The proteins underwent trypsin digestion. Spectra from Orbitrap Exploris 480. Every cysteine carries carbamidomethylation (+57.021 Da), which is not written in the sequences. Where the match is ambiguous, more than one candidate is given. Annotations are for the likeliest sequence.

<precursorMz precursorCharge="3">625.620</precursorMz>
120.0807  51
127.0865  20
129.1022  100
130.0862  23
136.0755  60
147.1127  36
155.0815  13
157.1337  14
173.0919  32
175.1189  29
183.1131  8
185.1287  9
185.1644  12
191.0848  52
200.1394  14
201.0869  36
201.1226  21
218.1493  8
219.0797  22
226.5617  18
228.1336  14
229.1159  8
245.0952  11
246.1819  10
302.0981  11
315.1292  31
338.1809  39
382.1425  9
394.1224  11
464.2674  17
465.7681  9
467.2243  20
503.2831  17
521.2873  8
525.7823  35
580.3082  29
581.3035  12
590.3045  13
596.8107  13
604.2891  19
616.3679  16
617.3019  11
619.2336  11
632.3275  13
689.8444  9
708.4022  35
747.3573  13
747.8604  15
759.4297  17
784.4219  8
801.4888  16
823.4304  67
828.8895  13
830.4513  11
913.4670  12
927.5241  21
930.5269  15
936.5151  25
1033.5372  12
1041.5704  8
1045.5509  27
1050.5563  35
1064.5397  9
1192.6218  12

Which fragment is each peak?
120.0807  imm F
129.1022  y1-H2O
130.0862  y1-NH3
136.0755  imm Y
147.1127  y1
155.0815  b2-CH4SO
191.0848  a2
219.0797  b2
246.1819  y2
302.0981  int(DDA)
382.1425  b3
394.1224  int(YDD)
465.7681  y8++
503.2831  y4
596.8107  y10++
604.2891  parent-CH4SO+++
616.3679  y5
619.2336  b6-CH4SO
632.3275  y11++
689.8444  y12++
747.3573  y13++
747.8604  y13++ isotope
801.4888  y7
828.8895  y14++
930.5269  y8
1045.5509  y9
1192.6218  y10

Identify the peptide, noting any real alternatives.
M(ox)AYDDAFDEGKIEQVK, probability 99%

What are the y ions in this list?
y1, y2, y4, y5, y7, y8, y9, y10, y11, y12, y13 and y14.

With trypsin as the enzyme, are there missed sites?
After K11; 1 in total.